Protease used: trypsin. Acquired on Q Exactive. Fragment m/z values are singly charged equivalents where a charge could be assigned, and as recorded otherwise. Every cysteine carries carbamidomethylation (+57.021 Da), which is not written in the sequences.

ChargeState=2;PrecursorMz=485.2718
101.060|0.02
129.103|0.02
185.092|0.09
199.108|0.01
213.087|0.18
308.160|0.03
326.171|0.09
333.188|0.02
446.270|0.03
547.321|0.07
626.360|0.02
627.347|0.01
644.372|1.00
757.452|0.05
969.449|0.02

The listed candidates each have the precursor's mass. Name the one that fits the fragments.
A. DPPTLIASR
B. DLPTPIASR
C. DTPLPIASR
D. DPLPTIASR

Answer: D
Number of matched b and y ions: 4 for A, 4 for B, 2 for C and 7 for D.

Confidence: 0.99
Ion assignments: a2 185.092, internal PT 199.108, b2 213.087, b3-H2O 308.160, b3 326.171, y3 333.188, y4 446.270, y5 547.321, y6-H2O 626.360, y6-NH3 627.347, y6 644.372, y7 757.452